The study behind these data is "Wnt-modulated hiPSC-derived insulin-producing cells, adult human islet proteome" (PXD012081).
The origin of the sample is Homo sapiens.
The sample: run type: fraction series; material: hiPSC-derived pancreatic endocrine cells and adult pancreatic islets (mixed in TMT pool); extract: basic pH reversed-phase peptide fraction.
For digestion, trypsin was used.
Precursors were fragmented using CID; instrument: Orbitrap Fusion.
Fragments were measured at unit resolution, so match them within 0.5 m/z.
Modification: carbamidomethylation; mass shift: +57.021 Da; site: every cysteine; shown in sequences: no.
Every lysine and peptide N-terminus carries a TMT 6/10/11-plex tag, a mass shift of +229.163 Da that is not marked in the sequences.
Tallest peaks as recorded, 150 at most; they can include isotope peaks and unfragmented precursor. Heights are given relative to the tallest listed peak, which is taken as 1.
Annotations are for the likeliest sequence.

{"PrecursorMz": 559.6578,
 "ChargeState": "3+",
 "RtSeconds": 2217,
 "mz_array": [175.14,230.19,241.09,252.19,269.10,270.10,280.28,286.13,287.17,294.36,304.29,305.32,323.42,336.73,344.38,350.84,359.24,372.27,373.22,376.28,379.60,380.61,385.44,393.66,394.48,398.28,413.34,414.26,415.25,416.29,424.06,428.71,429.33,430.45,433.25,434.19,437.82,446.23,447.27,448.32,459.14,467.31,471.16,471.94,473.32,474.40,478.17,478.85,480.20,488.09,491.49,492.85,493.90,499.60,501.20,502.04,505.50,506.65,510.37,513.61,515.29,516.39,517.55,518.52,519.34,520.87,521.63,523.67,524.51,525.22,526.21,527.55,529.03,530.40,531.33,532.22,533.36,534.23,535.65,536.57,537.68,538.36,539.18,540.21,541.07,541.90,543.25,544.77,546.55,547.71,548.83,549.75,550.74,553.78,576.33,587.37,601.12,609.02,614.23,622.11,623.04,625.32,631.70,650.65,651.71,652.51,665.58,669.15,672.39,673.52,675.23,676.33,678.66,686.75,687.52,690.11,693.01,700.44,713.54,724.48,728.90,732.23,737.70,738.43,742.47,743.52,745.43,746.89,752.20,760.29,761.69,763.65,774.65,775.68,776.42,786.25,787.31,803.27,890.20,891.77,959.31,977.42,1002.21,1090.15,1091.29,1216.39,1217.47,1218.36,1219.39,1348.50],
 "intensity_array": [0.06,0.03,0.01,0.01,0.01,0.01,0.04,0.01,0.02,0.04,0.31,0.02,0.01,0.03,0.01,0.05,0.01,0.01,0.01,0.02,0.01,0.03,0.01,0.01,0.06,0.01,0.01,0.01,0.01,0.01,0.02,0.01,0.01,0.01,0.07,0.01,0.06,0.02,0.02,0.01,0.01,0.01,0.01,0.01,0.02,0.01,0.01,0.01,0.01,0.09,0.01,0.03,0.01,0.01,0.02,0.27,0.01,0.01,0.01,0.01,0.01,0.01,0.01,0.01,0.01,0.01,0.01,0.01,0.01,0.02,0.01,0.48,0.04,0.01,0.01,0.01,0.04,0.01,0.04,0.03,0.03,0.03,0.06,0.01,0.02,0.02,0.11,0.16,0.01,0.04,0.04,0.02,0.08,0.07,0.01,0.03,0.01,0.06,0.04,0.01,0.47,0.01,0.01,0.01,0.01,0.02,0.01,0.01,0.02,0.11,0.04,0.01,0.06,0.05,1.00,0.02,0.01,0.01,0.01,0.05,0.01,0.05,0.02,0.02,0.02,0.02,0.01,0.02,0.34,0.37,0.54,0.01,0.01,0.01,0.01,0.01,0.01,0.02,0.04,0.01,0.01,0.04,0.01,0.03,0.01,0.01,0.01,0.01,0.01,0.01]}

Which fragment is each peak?
175.14 y1; 304.29 y2; 433.25 y3; 675.23 y5; 977.42 y8; 587.37 b1; 294.36 b1^2; 350.84 b2^2; 394.48 b3^2; 502.04 b5^2; 623.04 b7^2; 687.52 b8^2; 752.20 b9^2; 434.19 y3 13C; 676.33 y5 13C

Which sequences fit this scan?
KLSSQLEEER
P(correct): 0.99

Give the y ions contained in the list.
y1, y2, y3, y5 and y8.

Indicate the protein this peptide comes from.
CTTNBP2 N-terminal-like protein (CTTNBP2NL, Q9P2B4), residues 163 to 172.

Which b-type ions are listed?
b1, b2, b3, b5, b7, b8 and b9.

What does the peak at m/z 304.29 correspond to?
Peak at m/z 304.29, assigned y2: the last 2 residues (ER), charge 1+.